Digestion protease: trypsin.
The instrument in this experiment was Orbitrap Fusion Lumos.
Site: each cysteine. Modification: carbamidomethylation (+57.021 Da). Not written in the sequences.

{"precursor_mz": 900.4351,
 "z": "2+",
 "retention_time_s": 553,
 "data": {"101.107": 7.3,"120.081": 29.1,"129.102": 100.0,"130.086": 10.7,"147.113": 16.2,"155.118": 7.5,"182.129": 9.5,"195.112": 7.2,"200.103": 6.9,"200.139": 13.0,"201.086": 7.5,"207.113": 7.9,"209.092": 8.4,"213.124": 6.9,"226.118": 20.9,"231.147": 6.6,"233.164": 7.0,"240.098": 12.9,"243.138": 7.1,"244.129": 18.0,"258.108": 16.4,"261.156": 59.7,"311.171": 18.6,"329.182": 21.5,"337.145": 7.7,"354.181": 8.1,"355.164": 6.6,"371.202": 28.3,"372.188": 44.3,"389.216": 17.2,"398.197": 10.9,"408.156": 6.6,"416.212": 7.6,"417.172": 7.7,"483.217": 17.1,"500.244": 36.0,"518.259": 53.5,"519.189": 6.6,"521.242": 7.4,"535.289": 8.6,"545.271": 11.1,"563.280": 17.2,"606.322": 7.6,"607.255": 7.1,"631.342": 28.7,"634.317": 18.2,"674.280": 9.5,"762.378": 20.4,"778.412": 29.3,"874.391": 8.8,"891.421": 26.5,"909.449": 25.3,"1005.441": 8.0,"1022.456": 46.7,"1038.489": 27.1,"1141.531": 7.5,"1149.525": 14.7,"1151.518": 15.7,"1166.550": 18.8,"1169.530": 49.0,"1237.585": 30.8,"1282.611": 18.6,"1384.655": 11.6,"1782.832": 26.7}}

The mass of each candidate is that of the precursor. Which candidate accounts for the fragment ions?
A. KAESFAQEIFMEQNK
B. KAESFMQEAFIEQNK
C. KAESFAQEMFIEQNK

The answer is C. How many b and y ions match? 17 for A, 15 for B and 21 for C.

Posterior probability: 0.99
Peak assignments:
| m/z | ion |
|---|---|
| 101.107 | a1 |
| 120.081 | immonium F |
| 129.102 | y1-H2O |
| 130.086 | y1-NH3 |
| 147.113 | y1 |
| 182.129 | b2-H2O |
| 200.103 | internal-AQ |
| 200.139 | b2 |
| 201.086 | internal-AE |
| 240.098 | internal-QE-H2O |
| 244.129 | y2-NH3 |
| 258.108 | internal-QE |
| 261.156 | y2 |
| 311.171 | b3-H2O |
| 329.182 | b3 |
| 371.202 | y3-H2O |
| 372.188 | y3-NH3 |
| 389.216 | y3 |
| 408.156 | internal-EMF |
| 416.212 | b4 |
| 500.244 | y4-H2O |
| 518.259 | y4 |
| 521.242 | internal-EMFI |
| 535.289 | a5 |
| 545.271 | b5-H2O |
| 563.280 | b5 |
| 606.322 | a6 |
| 631.342 | y5 |
| 634.317 | b6 |
| 762.378 | b7 |
| 778.412 | y6 |
| 874.391 | b8-NH3 |
| 891.421 | b8 |
| 909.449 | y7 |
| 1005.441 | b9-NH3 |
| 1022.456 | b9 |
| 1038.489 | y8 |
| 1141.531 | a10 |
| 1149.525 | y9-NH3 |
| 1151.518 | b10-H2O |
| 1166.550 | y9 |
| 1169.530 | b10 |
| 1237.585 | y10 |
| 1282.611 | b11 |
| 1384.655 | y11 |